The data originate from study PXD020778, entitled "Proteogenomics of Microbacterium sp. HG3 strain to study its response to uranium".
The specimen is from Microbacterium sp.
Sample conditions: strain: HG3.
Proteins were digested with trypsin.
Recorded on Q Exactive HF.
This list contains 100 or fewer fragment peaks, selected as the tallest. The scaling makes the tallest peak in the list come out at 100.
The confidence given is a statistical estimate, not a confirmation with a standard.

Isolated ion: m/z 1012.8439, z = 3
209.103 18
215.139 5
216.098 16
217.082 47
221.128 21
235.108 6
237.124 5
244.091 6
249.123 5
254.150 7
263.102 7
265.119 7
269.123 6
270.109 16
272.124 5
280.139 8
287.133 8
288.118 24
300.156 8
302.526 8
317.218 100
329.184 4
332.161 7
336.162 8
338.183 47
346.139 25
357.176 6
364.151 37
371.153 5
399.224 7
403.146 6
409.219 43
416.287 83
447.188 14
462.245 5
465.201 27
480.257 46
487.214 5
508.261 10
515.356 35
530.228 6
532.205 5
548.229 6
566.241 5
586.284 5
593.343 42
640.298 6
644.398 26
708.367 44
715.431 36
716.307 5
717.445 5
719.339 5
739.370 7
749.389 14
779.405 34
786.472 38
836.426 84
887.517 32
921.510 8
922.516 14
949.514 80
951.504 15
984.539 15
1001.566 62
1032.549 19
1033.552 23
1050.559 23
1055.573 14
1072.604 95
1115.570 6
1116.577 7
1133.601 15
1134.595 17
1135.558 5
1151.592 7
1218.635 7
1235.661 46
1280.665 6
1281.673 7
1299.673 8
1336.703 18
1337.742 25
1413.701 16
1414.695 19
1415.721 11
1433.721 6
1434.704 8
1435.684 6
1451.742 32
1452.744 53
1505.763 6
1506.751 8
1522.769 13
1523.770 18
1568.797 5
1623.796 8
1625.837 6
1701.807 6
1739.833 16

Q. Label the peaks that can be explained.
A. {"317.218": "y3", "416.287": "y4", "515.356": "y5", "644.398": "y6", "715.431": "y7", "786.472": "y8", "887.517": "y9", "1001.566": "y10", "1072.604": "y11", "1235.661": "y12", "1336.703": "y13", "1451.742": "y14", "1522.769": "y15", "338.183": "b3", "409.219": "b4", "480.257": "b5", "593.343": "b6", "708.367": "b7", "779.405": "b8", "836.426": "b9", "949.514": "b10", "1050.559": "b11", "1413.701": "b14", "984.539": "y10-NH3", "1055.573": "y11-NH3", "1218.635": "y12-NH3", "1433.721": "y14-H2O", "1434.704": "y14-NH3", "1505.763": "y15-NH3", "462.245": "b5-H2O", "1032.549": "b11-H2O", "1133.601": "b12-H2O", "1280.665": "b13-H2O", "921.510": "a10", "209.103": "internal-HA", "215.139": "internal-IT", "216.098": "internal-NT", "217.082": "internal-DT", "221.128": "internal-TF-CO", "235.108": "internal-YA", "237.124": "internal-TY-CO", "244.091": "internal-DAG", "249.123": "internal-TF", "263.102": "internal-FD", "265.119": "internal-TY", "269.123": "internal-ANT-H2O", "270.109": "internal-DTA-H2O", "272.124": "internal-AAE", "280.139": "internal-HAA", "287.133": "internal-ANT", "288.118": "internal-DTA", "300.156": "internal-ALD", "346.139": "internal-TFD-H2O", "357.176": "internal-LDAG", "364.151": "internal-TFD", "399.224": "internal-AEVV", "403.146": "internal-DTAD", "465.201": "internal-TTFD", "1033.552": "b11-H2O M+1", "1134.595": "b12-H2O M+1", "1281.673": "b13-H2O M+1", "1414.695": "b14 M+1", "1452.744": "y14 M+1", "1523.770": "y15 M+1"}

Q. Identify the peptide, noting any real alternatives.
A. TVHAALDAGITTFDTADTYANTAAEVVLGK
Probability correct: 99%

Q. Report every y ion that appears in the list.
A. y3, y4, y5, y6, y7, y8, y9, y10, y11, y12, y13, y14 and y15.

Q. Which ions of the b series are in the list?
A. b3, b4, b5, b6, b7, b8, b9, b10, b11 and b14.

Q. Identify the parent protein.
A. Aldo/keto reductase family protein (NMQ05_16150, A0ACD4B5G6, Microbacterium maritypicum), residues 37 to 66; number of other genes with the same peptide: 1.